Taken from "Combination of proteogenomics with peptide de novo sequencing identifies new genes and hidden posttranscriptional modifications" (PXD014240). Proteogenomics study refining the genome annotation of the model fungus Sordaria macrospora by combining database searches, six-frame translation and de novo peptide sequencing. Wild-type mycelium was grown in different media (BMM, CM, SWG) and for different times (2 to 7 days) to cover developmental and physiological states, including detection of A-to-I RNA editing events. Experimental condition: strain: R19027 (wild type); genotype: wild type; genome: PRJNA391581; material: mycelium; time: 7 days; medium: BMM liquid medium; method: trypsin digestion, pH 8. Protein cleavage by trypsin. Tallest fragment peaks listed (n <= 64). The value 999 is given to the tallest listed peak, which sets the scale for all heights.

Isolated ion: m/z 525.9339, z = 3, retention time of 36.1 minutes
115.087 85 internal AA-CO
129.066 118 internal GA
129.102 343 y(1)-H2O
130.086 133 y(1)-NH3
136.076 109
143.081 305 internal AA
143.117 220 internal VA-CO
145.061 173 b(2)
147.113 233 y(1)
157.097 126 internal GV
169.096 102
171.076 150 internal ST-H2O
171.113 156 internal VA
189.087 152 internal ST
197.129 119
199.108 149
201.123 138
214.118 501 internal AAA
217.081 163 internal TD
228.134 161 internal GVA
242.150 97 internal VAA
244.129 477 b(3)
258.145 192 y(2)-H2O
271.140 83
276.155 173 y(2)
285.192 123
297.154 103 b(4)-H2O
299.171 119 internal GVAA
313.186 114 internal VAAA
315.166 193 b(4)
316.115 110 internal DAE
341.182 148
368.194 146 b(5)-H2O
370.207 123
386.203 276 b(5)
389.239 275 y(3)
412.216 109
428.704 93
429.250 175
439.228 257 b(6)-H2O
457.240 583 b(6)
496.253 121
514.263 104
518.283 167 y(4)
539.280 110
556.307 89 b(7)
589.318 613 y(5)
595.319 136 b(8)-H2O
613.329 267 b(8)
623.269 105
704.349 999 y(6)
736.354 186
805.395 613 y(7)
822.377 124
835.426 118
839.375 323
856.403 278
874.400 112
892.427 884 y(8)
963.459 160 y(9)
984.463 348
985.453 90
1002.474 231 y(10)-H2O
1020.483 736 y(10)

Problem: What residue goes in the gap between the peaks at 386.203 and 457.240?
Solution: The spacing comes out at 71.037. That corresponds to alanine (A), residue mass 71.037.

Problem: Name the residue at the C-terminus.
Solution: K (lysine).

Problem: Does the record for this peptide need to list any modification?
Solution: No modification to report.

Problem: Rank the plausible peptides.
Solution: SGVAAAVGASTDAELEK (99%)

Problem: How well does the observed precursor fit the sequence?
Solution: The theoretical m/z is 525.9335, which gives an error of +0.7 ppm.

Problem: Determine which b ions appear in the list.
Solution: b2, b3, b4, b5, b6, b7 and b8.

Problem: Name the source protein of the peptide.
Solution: Glycosyltransferase family 28 N-terminal domain-containing protein (SMACR_05173, A0A8S8ZVY4), residues 1010 to 1026.

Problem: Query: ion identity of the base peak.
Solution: The ion y(6) accounts for m/z 704.349: the last 6 residues (DAELEK), charge 1+.